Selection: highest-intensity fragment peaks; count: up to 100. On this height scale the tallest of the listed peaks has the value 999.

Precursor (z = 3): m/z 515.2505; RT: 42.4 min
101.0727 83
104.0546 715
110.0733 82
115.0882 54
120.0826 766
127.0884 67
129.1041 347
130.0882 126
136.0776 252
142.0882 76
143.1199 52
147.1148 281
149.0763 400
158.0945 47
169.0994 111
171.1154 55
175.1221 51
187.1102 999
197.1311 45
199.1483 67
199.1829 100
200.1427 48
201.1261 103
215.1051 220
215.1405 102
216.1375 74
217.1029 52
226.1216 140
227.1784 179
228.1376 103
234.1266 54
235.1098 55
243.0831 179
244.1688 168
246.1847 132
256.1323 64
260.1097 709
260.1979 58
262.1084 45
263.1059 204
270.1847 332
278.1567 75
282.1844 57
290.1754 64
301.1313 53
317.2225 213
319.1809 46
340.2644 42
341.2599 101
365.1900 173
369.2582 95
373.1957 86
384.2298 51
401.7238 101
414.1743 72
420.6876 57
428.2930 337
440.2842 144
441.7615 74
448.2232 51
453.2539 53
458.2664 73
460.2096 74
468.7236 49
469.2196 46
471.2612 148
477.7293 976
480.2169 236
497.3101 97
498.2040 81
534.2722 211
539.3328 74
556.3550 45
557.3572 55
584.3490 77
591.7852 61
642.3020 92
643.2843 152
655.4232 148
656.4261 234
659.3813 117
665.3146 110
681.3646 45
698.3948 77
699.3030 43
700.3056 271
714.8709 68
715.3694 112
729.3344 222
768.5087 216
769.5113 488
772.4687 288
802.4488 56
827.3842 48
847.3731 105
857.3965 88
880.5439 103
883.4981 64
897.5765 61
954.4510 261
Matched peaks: 187.1102: a2, 477.7293: y9(2+), 120.0826: imm(F), 954.4510: y9, 729.3344: y7, 215.1051: b2, 534.2722: y10(2+), 665.3146: y12(2+), 642.3020: y6, 857.3965: y8, 101.0727: imm(Q), 110.0733: imm(H), 591.7852: y11(2+), 420.6876: y8-17(2+), 175.1221: y1, 448.2232: y4, 468.7236: y9-18(2+), 158.0945: y1-17, 469.2196: y9-17(2+)
First choice: DVFDLPQSGHESGR
Assignment confidence: very strong, 99%
Mods: none
Error: +15.1 ppm
Bond coverage: 9 of 13
Order taken from the database: D1-V2, G9-H10, E11-G13
Probably co-isolated: MQIVQPALK/2 at m/z 514.31, with 147.1148: y1, 260.1097: b2, 260.1979: y2, 373.1957: b3, 428.2930: y4, 556.3550: y5, 655.4232: y6, 768.5087: y7

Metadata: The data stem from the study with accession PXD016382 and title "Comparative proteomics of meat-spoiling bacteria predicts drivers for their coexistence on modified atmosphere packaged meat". Sample details: material: bacterial cells; medium: meat simulation medium; time: exponential growth phase. Peptides were generated by digestion with trypsin. Fragment spectra were generated by HCD and measured on Q Exactive HF-X.